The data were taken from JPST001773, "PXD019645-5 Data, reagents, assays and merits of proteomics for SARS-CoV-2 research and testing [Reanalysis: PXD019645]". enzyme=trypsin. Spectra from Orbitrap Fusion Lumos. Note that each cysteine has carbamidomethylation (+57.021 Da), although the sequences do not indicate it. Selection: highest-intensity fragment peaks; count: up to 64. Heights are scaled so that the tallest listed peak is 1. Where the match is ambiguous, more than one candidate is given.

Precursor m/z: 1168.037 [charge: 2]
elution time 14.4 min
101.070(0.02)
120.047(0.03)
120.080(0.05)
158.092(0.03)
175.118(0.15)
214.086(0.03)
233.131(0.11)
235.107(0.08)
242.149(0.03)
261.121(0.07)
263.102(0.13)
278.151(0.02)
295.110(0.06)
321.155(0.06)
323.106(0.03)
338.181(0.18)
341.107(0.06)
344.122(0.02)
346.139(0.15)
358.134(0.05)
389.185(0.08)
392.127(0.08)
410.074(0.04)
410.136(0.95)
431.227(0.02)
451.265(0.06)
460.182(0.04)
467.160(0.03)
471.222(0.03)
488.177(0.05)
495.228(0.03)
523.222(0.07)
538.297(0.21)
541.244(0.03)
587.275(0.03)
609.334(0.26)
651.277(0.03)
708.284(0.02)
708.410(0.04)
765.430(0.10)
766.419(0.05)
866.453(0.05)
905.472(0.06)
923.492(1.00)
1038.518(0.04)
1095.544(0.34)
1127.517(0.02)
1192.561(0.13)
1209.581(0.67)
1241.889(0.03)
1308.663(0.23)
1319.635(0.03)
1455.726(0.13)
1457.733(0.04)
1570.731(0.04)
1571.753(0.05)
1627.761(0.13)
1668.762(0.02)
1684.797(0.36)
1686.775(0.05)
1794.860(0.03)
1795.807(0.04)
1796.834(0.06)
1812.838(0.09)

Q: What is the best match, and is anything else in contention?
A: DFM[+15.9949]IQGGDFVNGDGTGVASIYR (0.99)

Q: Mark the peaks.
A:
175.118 → y1
338.181 → y2
451.265 → y3
538.297 → y4
609.334 → y5
708.410 → y6
765.430 → y7
923.492 → y9
1038.518 → y10
1095.544 → y11
1209.581 → y12
1308.663 → y13
1455.726 → y14
1570.731 → y15
1627.761 → y16
1684.797 → y17
1812.838 → y18
263.102 → b2
410.136 → b3
523.222 → b4
651.277 → b5
158.092 → y1-NH3
321.155 → y2-NH3
905.472 → y9-H2O
1192.561 → y12-NH3
1794.860 → y18-H2O
1795.807 → y18-NH3
346.139 → b3-CH4SO
392.127 → b3-H2O
235.107 → a2
495.228 → a4
242.149 → int. IQ
295.110 → int. FM[+15.9949]
344.122 → int. NGDG
358.134 → int. QGGD
389.185 → int. M[+15.9949]IQ
101.070 → imm Q
120.080 → imm F

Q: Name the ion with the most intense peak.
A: The ion at m/z 923.492 is y9, corresponding to the last 9 residues (GTGVASIYR), charge 1+.

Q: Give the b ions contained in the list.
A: b2, b3, b4 and b5.

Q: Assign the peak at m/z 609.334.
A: What appears at m/z 609.334 is y5, namely the last 5 residues (ASIYR), charge 1+.